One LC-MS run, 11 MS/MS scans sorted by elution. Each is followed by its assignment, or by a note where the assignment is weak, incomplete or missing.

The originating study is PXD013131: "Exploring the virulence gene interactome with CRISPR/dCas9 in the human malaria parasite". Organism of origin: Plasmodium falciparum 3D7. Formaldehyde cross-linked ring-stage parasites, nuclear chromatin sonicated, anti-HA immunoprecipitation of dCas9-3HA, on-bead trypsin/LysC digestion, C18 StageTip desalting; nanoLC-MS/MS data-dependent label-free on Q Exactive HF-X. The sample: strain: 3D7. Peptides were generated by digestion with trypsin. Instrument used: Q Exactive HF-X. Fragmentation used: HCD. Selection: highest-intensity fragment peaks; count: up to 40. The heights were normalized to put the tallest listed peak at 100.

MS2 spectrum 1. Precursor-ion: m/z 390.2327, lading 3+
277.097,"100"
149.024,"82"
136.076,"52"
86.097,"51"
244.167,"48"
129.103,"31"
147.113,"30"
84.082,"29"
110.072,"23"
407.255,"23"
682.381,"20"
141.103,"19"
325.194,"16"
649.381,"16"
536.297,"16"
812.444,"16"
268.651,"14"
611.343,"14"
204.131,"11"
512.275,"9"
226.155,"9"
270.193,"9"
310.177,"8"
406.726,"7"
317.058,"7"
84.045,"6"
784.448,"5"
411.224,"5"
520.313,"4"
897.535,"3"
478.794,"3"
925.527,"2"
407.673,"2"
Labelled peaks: {"Y immonium": 136.076, "L/I immonium": 86.097, "y(2)": 244.167, "y(1)-H2O": 129.103, "y(1)": 147.113, "K-NH3 immonium": 84.082, "H immonium": 110.072, "RIH internal": 407.255, "b(5) 2+": 325.194, "b(5)": 649.381, "b(4)": 536.297, "b(4) 2+": 268.651, "y(2)-H2O": 226.155, "y(4)": 520.313, "a(7)": 897.535, "b(7)": 925.527}
Proposed sequence: Q[Deamidated]RIHLIYPK 70%; else Q[Deamidated]RIHLYIPK 5%

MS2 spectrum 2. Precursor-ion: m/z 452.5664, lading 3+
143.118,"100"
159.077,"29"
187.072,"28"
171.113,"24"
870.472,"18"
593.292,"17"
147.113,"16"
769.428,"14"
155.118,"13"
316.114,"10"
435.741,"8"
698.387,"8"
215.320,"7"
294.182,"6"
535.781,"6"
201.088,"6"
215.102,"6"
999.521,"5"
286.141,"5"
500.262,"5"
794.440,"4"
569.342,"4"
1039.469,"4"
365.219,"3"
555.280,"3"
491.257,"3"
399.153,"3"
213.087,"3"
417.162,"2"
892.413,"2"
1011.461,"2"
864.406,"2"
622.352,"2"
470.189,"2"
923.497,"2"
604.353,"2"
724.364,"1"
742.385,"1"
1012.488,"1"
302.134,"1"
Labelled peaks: -
Proposed sequence: unidentified

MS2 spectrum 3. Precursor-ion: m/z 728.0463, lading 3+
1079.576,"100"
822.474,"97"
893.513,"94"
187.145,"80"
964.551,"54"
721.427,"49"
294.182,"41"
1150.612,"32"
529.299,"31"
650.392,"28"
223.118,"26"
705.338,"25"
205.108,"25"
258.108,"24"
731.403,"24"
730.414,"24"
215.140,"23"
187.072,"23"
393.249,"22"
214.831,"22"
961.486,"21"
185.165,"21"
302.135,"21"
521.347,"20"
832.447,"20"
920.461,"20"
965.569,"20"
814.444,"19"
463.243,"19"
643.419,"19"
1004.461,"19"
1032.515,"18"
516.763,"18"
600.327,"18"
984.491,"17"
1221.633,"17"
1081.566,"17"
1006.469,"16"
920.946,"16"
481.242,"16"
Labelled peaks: {"y(10)": 1079.576, "y(7)": 822.474, "y(8)": 893.513, "a(2)": 187.145, "y(9)": 964.551, "y(6)": 721.427, "y(2)": 294.182, "y(11)": 1150.612, "b(5)": 529.299, "y(5)": 650.392, "AAD internal": 258.108, "b(7)": 731.403, "b(2)": 215.140, "GE internal": 187.072, "y(3)": 393.249, "b(9)": 961.486, "TEA internal": 302.135, "y(4)": 521.347, "b(8)": 832.447, "y(18) 2+": 920.461, "b(10)": 1032.515, "b(10) 2+": 516.763, "y(19) 2+": 984.491, "b(9) 2+": 481.242}
Proposed sequence: TLKGETTTEAADAATAEKVFK 75%

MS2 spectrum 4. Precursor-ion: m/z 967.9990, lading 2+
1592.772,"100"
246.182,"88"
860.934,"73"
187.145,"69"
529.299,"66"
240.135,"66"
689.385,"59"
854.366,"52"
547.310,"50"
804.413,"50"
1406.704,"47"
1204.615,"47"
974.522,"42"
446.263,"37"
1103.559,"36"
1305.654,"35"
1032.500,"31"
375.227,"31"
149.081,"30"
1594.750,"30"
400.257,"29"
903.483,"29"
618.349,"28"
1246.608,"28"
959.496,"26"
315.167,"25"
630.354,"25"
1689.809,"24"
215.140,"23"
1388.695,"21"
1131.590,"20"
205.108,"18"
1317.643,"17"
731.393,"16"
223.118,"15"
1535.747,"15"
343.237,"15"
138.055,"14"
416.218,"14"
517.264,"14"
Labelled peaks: {"y(15)": 1592.772, "y(16) 2+": 860.934, "a(2)": 187.145, "b(5)": 529.299, "y(13)": 1406.704, "y(11)": 1204.615, "y(10)": 1103.559, "y(12)": 1305.654, "b(4)": 400.257, "parent-NH3 2+": 959.496, "KGE internal": 315.167, "b(6)": 630.354, "b(2)": 215.140, "y(13)-H2O": 1388.695, "b(7)": 731.393, "y(14)": 1535.747, "b(3)": 343.237, "KGET internal": 416.218}
Proposed sequence: TLKGETTTK[Acetyl]AVDAETAEK 20%; else TLKGETTTKAVDAETAEK[Acetyl] 15%

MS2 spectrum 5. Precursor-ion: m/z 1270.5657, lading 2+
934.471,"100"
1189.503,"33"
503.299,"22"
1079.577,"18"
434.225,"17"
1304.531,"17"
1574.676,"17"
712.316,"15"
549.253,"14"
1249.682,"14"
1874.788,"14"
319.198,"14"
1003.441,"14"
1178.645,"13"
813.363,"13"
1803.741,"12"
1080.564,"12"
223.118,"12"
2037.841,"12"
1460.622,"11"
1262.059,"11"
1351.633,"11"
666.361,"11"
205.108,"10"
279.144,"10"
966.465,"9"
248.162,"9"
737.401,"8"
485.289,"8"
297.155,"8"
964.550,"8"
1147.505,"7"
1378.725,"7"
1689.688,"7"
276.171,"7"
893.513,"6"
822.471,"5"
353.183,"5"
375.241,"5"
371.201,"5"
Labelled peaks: {"y(10)": 1189.503, "b(4)": 503.299, "y(4)": 434.225, "y(11)": 1304.531, "y(14)": 1574.676, "y(6)": 712.316, "y(5)": 549.253, "y(17)": 1874.788, "y(3)": 319.198, "y(8)": 1003.441, "y(7)": 813.363, "y(16)": 1803.741, "y(18)": 2037.841, "y(13)": 1460.622, "parent-NH3 2+": 1262.059, "b(12)": 1351.633, "b(5)": 666.361, "b(8)": 966.465, "y(2)": 248.162, "b(6)": 737.401, "b(4)-H2O": 485.289, "y(20) 2+": 1147.505, "y(15)": 1689.688, "FK internal": 276.171, "b(3)": 375.241}
Proposed sequence: VFKQYANDNGVDGEW[Trp->Kynurenin]TYDDATK 90%
Molecular formula: C111H158N28O41 | Error: +1.1 ppm | Intensity explained: 58% | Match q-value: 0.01 | Taxon: Streptococcus sp.

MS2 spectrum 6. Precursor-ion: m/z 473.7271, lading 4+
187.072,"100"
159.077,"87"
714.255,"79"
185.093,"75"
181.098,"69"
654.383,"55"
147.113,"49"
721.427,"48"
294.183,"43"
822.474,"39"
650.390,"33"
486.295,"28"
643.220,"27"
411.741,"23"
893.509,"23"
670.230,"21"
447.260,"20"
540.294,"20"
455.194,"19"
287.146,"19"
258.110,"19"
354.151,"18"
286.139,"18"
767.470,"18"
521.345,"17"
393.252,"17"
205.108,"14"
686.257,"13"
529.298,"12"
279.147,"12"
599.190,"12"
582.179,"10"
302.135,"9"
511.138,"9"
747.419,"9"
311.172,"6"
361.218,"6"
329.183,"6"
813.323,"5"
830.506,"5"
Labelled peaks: {"b(2)": 187.072, "a(2)": 159.077, "b(7)": 714.255, "y(1)": 147.113, "y(6)": 721.427, "y(2)": 294.183, "y(7)": 822.474, "y(5)": 650.390, "b(6)": 643.220, "y(7) 2+": 411.741, "y(8)": 893.509, "y(8) 2+": 447.260, "y(10) 2+": 540.294, "DAA internal": 258.110, "AVD internal": 286.139, "y(4)": 521.345, "y(3)": 393.252, "a(7)": 686.257, "TAE internal": 302.135, "AEK-H2O internal": 311.172, "y(6) 2+": 361.218, "AEK internal": 329.183, "b(8)": 813.323}
Proposed sequence: GETTTEAVDAATAEKVFK + an aluminium ion in place of three protons (+23.958 Da) (site open) 90%
Taxon: Streptococcus sp.

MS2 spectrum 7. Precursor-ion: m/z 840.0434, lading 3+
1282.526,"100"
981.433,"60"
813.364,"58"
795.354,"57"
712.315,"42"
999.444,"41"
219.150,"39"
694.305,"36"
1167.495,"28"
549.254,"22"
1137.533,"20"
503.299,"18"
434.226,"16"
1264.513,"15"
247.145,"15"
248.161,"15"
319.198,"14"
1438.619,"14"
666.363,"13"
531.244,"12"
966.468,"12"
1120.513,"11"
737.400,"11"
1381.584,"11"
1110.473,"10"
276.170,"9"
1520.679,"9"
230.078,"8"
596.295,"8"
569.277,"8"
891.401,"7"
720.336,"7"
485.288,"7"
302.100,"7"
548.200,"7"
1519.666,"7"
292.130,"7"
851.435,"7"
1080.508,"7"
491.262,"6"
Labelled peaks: -
Proposed sequence: not identified

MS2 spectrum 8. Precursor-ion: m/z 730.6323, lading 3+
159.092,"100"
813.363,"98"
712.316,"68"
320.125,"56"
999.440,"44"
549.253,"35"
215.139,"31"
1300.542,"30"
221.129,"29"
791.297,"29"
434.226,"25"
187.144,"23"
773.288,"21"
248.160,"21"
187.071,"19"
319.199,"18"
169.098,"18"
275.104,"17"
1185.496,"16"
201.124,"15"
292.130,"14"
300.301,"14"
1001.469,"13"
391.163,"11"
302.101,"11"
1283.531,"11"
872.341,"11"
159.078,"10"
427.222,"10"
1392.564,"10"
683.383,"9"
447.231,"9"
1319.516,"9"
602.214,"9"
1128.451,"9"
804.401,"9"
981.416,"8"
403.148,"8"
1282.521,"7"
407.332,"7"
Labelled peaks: {"W immonium": 159.092, "y(7)": 813.363, "y(6)": 712.316, "b(2)": 320.125, "y(8)": 999.440, "y(5)": 549.253, "y(11)": 1300.542, "b(7)": 791.297, "y(4)": 434.226, "b(7)-H2O": 773.288, "y(2)": 248.160, "GE internal": 187.071, "y(3)": 319.199, "a(2)": 292.130, "b(3)": 391.163, "DGE internal": 302.101, "y(11)-H2O M+1": 1283.531, "GE-CO internal": 159.078, "DDAT internal": 403.148, "y(11)-H2O": 1282.521}
Proposed sequence: [Formyl]-QYANDNGVDGEWTYDDATK 85%
Molecular formula: C93H128N24O38 | Error: -3.2 ppm | Intensity explained: 70% | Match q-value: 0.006 | Taxon: Streptococcus sp.

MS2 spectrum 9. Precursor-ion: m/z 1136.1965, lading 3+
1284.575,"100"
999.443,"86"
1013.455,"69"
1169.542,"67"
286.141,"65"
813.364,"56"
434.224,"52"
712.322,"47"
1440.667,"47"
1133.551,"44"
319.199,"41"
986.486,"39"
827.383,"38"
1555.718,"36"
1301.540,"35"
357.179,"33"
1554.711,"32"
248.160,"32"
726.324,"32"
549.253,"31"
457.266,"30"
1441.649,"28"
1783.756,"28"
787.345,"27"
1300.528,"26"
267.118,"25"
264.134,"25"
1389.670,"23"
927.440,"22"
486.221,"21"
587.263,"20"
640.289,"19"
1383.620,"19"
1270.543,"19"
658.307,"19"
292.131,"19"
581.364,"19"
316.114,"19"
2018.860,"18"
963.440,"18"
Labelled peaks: -
Proposed sequence: unknown

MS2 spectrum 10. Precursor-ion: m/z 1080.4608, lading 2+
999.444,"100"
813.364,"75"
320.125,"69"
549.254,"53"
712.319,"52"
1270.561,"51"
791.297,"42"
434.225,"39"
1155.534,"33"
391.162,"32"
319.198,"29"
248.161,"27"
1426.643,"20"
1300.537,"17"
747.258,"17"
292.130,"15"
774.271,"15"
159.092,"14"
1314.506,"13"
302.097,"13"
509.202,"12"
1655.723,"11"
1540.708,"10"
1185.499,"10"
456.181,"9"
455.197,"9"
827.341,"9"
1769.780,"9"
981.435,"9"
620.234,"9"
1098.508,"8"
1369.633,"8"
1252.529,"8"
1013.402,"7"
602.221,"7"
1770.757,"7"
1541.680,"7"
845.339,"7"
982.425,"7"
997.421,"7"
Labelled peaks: {"y(8)": 999.444, "y(7)": 813.364, "b(2)": 320.125, "y(5)": 549.254, "y(6)": 712.319, "y(11)": 1270.561, "b(7)": 791.297, "y(4)": 434.225, "y(10)": 1155.534, "b(3)": 391.162, "y(3)": 319.198, "y(2)": 248.161, "y(13)": 1426.643, "a(2)": 292.130, "b(7)-NH3": 774.271, "W immonium": 159.092, "DDA internal": 302.097, "y(15)": 1655.723, "y(14)": 1540.708, "y(16)": 1769.780, "y(8)-H2O": 981.435, "b(5)": 620.234, "y(9)": 1098.508, "y(12)": 1369.633, "b(5)-H2O": 602.221, "y(8)-NH3": 982.425}
Proposed sequence: [Formyl]-QYANDNGVDGVWTYDDATK 90%
Molecular formula: C93H130N24O36 | Error: -0.4 ppm | Intensity explained: 84% | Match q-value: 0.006 | Taxon: Streptococcus sp.

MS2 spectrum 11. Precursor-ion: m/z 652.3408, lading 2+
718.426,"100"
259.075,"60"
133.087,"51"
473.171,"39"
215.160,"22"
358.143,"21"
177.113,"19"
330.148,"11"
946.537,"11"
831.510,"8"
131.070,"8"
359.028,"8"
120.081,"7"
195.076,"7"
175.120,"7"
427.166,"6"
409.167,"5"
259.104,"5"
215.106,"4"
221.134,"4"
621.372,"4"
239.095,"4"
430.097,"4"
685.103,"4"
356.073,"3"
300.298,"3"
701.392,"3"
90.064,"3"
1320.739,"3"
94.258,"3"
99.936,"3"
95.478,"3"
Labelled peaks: {"y(6)": 718.426, "b(2)": 259.075, "b(4)": 473.171, "b(3)": 358.143, "a(3)": 330.148, "y(8)": 946.537, "y(7)": 831.510, "F immonium": 120.081, "b(2)-CH4SO": 195.076, "y(1)": 175.120, "y(5)": 621.372, "y(6)-NH3": 701.392}
Proposed sequence: Q[Ammonia-loss]M[Oxidation]VDIPSFLVR 70%